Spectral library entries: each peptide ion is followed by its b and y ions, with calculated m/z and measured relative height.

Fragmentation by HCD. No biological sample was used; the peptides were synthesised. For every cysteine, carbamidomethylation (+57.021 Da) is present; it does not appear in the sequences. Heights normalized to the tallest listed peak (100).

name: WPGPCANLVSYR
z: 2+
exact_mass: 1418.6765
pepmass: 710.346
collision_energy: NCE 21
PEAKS
1) 284.139   14 b2+
2) 338.182   3 y2+
3) 341.161   5 b3+
4) 425.214   6 y3+
5) 524.283   5 y4+
6) 540.269   10 y9++
7) 568.779   54 y10++
8) 617.306   100 y11++
9) 751.410   5 y6+
10) 822.447   10 y7+
11) 995.477   4 b9+
12) 1079.530   24 y9+
13) 1136.552   36 y10+
14) 1233.604   10 y11+

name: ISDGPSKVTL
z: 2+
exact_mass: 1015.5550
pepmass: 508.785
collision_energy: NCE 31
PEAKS
1) 132.102   20 y1+
2) 201.123   61 b2+
3) 233.150   22 y2+
4) 644.398   28 y6+
5) 685.352   20 b7+
6) 701.419   57 y7+
7) 784.420   35 b8+
8) 816.446   52 y8+
9) 885.468   18 b9+
10) 903.478   100 y9+

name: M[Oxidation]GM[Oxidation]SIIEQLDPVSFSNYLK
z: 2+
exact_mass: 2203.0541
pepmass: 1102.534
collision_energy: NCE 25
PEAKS
1) 205.064   9 b2+
2) 352.100   16 b3+
3) 552.216   31 b5+
4) 624.335   38 y5+
5) 665.300   25 b6+
6) 771.404   9 y6+
7) 858.436   46 y7+
8) 922.401   13 b8+
9) 1035.485   33 b9+
10) 1054.557   100 y9+
11) 1150.512   39 b10+
12) 1169.584   71 y10+
13) 1282.668   33 y11+
14) 1346.633   14 b12+
15) 1410.726   43 y12+
16) 1539.769   66 y13+
17) 1652.853   60 y14+

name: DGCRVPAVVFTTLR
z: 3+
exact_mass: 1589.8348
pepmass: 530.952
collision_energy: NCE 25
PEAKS
1) 173.056   1 b2+
2) 175.119   2 y1+
3) 245.653   1 y4++
4) 288.203   3 y2+
5) 294.632   2 b5++
6) 319.187   12 y5++
7) 343.158   5 b6++
8) 368.721   6 y6++
9) 378.677   21 b7++
10) 389.251   13 y3+
11) 418.255   1 y7++
12) 428.211   39 b8++
13) 453.774   1 y8++
14) 477.745   16 b9++
15) 489.187   1 b4+
16) 490.298   51 y4+
17) 502.300   3 y9++
18) 551.279   3 b10++
19) 588.256   8 b5+
20) 601.803   2 b11++
21) 629.885   1 y11++
22) 637.367   100 y5+
23) 709.900   2 y12++
24) 736.435   41 y6+
25) 756.346   39 b7+
26) 835.504   8 y7+
27) 855.414   74 b8+
28) 906.541   2 y8+
29) 954.483   22 b9+
30) 1003.594   1 y9+
31) 1101.551   1 b10+

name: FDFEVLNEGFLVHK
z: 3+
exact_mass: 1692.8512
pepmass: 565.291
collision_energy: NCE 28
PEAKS
1) 147.113   21 y1+
2) 263.103   88 b2+
3) 284.172   27 y2+
4) 350.711   9 y6++
5) 383.240   14 y3+
6) 410.171   7 b3+
7) 472.253   16 y8++
8) 496.324   16 y4+
9) 528.795   30 y9++
10) 539.214   16 b4+
11) 578.330   47 y10++
12) 638.282   12 b5+
13) 642.851   27 y11++
14) 700.414   46 y6+
15) 716.385   100 y12++
16) 773.899   47 y13++
17) 829.457   27 y7+
18) 943.500   43 y8+
19) 1056.584   25 y9+
20) 1155.652   13 y10+

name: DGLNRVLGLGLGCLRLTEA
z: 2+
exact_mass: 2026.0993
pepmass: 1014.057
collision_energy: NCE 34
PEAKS
1) 286.140   1 b3+
2) 400.183   1 b4+
3) 433.229   1 y4+
4) 498.285   1 b10++
5) 556.284   4 b5+
6) 589.330   2 y5+
7) 655.352   2 b6+
8) 702.414   1 y6+
9) 768.436   4 b7+
10) 797.946   7 b15++
11) 814.469   1 y15++
12) 825.458   2 b8+
13) 854.488   1 b16++
14) 871.491   1 y16++
15) 905.012   1 b17++
16) 919.467   3 y8+
17) 928.033   1 y17++
18) 938.542   4 b9+
19) 956.543   100 y18++
20) 969.533   9 b18++
21) 995.563   3 b10+
22) 1032.551   1 y9+
23) 1089.572   6 y10+
24) 1108.647   2 b11+
25) 1165.669   1 b12+
26) 1202.656   2 y11+
27) 1259.678   7 y12+
28) 1325.699   1 b13+
29) 1372.762   5 y13+
30) 1471.830   2 y14+